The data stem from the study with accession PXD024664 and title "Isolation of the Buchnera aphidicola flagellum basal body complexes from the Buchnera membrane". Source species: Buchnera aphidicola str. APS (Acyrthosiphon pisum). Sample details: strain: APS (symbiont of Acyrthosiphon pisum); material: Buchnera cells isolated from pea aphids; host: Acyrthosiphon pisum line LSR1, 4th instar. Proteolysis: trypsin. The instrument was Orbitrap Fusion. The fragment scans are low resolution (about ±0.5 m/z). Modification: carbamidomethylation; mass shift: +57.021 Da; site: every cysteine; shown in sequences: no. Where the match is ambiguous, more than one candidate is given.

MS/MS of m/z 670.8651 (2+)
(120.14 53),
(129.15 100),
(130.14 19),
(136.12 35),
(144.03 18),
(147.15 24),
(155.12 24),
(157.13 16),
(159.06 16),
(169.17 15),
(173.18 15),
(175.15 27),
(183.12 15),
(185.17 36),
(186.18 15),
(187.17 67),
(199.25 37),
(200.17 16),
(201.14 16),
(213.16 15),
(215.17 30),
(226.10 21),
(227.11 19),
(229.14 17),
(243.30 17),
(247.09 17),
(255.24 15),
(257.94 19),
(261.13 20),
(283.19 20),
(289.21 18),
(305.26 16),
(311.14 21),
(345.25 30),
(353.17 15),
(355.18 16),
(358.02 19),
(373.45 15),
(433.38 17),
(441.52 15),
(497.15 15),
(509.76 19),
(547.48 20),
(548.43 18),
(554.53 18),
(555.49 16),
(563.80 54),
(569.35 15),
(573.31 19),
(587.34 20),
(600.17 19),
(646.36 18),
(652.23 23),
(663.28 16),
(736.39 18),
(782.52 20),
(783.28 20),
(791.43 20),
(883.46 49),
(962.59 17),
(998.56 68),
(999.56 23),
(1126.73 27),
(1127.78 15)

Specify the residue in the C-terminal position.
Arginine [R].

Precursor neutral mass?
Mass (neutral) 1339.716 Da, computed as (m/z − 1.00728) × 2.

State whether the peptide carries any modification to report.
None to report.

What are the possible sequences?
TIKDFYLDIGR [confident]

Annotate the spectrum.
y8	998.56
a2	187.17
y9^2	563.80
imm(F)	120.14
y7	883.46
imm(Y)	136.12
b2	215.17
y3	345.25
y9	1126.73
y1	175.15
y8 iso1	999.56
b5-H2O	587.34
y5	573.31
y6	736.39
y1-H2O	157.13
y9 iso1	1127.78

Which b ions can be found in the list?
b2.